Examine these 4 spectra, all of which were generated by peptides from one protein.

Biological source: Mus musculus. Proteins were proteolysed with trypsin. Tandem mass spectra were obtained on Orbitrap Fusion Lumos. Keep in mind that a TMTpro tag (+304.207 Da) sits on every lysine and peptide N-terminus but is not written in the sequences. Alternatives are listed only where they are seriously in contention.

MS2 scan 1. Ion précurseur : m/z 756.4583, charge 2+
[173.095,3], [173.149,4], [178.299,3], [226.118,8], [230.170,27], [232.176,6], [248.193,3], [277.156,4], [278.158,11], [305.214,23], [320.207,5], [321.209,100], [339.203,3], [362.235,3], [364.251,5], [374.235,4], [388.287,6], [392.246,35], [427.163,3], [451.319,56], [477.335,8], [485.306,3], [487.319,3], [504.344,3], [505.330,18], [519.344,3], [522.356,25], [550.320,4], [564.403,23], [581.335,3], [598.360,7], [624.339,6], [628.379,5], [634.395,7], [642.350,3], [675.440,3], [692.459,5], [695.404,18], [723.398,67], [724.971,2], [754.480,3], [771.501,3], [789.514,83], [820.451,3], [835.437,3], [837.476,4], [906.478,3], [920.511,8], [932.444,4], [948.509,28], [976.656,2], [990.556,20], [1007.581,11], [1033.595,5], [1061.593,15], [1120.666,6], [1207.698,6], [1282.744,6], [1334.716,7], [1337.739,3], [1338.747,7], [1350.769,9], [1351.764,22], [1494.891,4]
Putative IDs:
- SLW(diox)PQIK | probable, 90%
Interpreted peaks: {"451.319": "y1 +K", "564.403": "y2 +I", "692.459": "y3 +Q", "789.514": "y4 +P", "1007.581": "y5 +W(diox)", "1120.666": "y6 +L", "392.246": "b1 +S", "505.330": "b2 +L", "723.398": "b3 +W(diox)", "820.451": "b4 +P", "948.509": "b5 +Q", "1061.593": "b6 +I", "675.440": "y3-NH3", "771.501": "y4-H2O", "990.556": "y5-NH3", "487.319": "b2-H2O", "364.251": "a1", "477.335": "a2", "695.404": "a3", "920.511": "a5", "1033.595": "a6", "226.118": "internal PQ", "339.203": "internal PQI", "305.214": "cleaved tag"}

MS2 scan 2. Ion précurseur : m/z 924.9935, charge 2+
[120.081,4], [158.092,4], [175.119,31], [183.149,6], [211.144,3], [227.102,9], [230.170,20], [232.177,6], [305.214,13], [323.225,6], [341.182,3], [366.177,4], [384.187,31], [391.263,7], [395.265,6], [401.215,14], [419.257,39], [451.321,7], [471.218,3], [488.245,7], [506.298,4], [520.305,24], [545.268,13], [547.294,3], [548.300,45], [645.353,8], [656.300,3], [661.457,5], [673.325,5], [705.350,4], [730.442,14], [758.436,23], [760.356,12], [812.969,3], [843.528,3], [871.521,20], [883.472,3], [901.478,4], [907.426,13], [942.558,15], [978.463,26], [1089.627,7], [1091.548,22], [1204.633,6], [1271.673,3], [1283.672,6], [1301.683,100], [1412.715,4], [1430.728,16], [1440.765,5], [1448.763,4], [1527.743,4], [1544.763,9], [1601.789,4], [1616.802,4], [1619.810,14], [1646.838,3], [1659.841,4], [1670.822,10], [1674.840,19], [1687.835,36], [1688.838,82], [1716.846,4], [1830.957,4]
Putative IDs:
- NEPILAFSQGSPER | secure, 99%
Interpreted peaks: {"175.119": "y1 +R", "401.215": "y3 +PE", "488.245": "y4 +S", "545.268": "y5 +G", "673.325": "y6 +Q", "760.356": "y7 +S", "907.426": "y8 +F", "978.463": "y9 +A", "1091.548": "y10 +L", "1204.633": "y11 +I", "1301.683": "y12 +P", "1430.728": "y13 +E", "419.257": "b1 +N", "548.300": "b2 +E", "645.353": "b3 +P", "758.436": "b4 +I", "871.521": "b5 +L", "942.558": "b6 +A", "1089.627": "b7 +F", "1448.763": "b11", "158.092": "y1-NH3", "384.187": "y3-NH3", "471.218": "y4-NH3", "656.300": "y6-NH3", "1283.672": "y12-H2O", "1412.715": "y13-H2O", "391.263": "a1", "520.305": "a2", "730.442": "a4", "843.528": "a5", "183.149": "internal PI-CO", "211.144": "internal PI", "227.102": "internal EP", "395.265": "internal PILA", "120.081": "F immonium", "305.214": "cleaved tag"}

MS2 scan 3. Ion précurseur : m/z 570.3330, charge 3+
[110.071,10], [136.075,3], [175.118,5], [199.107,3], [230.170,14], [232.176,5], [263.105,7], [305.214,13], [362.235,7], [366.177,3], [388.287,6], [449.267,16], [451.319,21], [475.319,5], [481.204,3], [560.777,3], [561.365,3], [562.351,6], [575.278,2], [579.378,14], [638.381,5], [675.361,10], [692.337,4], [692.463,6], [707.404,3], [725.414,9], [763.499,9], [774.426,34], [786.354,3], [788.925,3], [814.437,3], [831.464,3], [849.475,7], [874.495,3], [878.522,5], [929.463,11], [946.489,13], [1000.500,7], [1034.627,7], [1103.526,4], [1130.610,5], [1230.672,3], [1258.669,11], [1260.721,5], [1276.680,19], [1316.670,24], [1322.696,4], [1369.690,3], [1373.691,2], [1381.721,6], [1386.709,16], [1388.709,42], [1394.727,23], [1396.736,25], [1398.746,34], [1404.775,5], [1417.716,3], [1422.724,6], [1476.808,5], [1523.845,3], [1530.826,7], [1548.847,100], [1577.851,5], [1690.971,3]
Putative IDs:
- GSPERDALQK | secure, 99%
Interpreted peaks: {"451.319": "y1 +K", "579.378": "y2 +Q", "692.463": "y3 +L", "763.499": "y4 +A", "878.522": "y5 +D", "1034.627": "y6 +R", "1260.721": "y8 +PE", "362.235": "b1 +G", "449.267": "b2 +S", "675.361": "b4 +PE", "831.464": "b5 +R", "946.489": "b6 +D", "1130.610": "b8 +AL", "1258.669": "b9 +Q", "561.365": "y2-H2O", "562.351": "y2-NH3", "814.437": "b5-NH3", "929.463": "b6-NH3", "1000.500": "b7-NH3", "1230.672": "a9", "305.214": "cleaved tag"}

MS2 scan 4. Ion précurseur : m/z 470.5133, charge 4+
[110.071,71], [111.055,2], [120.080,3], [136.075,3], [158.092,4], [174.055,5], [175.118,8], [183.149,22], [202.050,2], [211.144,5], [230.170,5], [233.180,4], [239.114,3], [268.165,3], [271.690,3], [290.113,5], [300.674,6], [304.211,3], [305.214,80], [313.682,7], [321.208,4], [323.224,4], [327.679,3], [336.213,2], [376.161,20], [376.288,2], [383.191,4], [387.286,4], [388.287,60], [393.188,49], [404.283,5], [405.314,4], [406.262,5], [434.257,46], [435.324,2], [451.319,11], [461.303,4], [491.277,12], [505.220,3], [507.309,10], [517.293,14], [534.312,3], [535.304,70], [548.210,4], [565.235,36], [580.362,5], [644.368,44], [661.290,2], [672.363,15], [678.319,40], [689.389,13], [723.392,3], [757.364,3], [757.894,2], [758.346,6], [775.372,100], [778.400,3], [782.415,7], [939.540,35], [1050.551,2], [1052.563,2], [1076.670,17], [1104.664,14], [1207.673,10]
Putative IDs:
- ETHKPLGDW(diox)R | probable, 90%
Interpreted peaks: {"175.118": "y1 +R", "393.188": "y2 +W(diox)", "565.235": "y4 +GD", "678.319": "y5 +L", "775.372": "y6 +P", "1207.673": "y7 +K", "723.392": "y9++ +TH", "434.257": "b1 +E", "535.304": "b2 +T", "672.363": "b3 +H", "1104.664": "b4 +K", "158.092": "y1-NH3", "376.161": "y2-NH3", "548.210": "y4-NH3", "661.290": "y5-NH3", "757.364": "y6-H2O", "758.346": "y6-NH3", "517.293": "b2-H2O", "327.679": "b3-H2O++", "406.262": "a1", "507.309": "a2", "644.368": "a3", "1076.670": "a4", "183.149": "internal PL-CO", "211.144": "internal PL", "239.114": "internal TH", "268.165": "internal PLG", "383.191": "internal PLGD", "110.071": "H immonium", "305.214": "cleaved tag"}

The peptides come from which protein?
Delta-1-pyrroline-5-carboxylate dehydrogenase, mitochondrial (Aldh4a1, Q8CHT0).

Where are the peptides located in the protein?
NEPILAFSQGSPER (33-46), GSPERDALQK (42-51), SLWPQIK (358-364), ETHKPLGDWR (548-557).

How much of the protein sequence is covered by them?
Coverage by residue: 36 of 562 (6%).